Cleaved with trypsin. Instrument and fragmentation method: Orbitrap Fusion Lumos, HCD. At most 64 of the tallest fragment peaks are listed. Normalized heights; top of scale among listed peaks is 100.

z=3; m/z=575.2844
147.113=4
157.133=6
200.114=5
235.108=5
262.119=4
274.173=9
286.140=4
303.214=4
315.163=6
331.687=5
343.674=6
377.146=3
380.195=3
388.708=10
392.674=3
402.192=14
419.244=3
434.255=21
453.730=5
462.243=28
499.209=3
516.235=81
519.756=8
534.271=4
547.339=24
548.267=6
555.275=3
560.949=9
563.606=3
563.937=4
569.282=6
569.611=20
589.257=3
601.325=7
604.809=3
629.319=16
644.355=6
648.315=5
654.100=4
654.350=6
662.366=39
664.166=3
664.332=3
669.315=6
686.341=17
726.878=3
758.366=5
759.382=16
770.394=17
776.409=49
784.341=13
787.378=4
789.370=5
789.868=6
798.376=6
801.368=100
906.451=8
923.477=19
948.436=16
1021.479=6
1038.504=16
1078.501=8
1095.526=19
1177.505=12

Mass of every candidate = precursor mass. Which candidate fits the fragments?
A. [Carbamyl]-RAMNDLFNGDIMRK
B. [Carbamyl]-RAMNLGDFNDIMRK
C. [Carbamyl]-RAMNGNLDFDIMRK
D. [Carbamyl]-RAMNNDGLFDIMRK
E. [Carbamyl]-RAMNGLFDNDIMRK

(B)
Ion matches (b and y): 14 for A, 28 for B, 14 for C, 14 for D and 21 for E.

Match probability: 85%
Assigned peaks:
- 147.113: y1
- 200.114: b1
- 262.119: int(FN)
- 274.173: y4²⁺
- 286.140: int(LGD)
- 303.214: y2
- 315.163: b5²⁺
- 331.687: y5²⁺
- 343.674: b6²⁺
- 377.146: int(DFN)
- 380.195: y6-NH3²⁺
- 388.708: y6²⁺
- 392.674: b7-NH3²⁺
- 402.192: b3
- 434.255: y3
- 453.730: y7-NH3²⁺
- 462.243: y7²⁺
- 499.209: b4-NH3
- 516.235: b4
- 519.756: y8²⁺
- 547.339: y4
- 548.267: y9²⁺
- 569.282: precursor-H2O³⁺
- 569.611: precursor-NH3³⁺
- 589.257: b10²⁺
- 601.325: a5
- 604.809: y10²⁺
- 629.319: b5
- 644.355: y5-H2O
- 662.366: y5
- 669.315: b6-NH3
- 686.341: b6
- 759.382: y6-NH3
- 776.409: y6
- 784.341: b7-NH3
- 789.370: b13²⁺
- 789.868: b13²⁺ M+1
- 801.368: b7
- 906.451: y7-NH3
- 923.477: y7
- 948.436: b8
- 1021.479: y8-NH3
- 1038.504: y8
- 1078.501: y9-NH3
- 1095.526: y9
- 1177.505: b10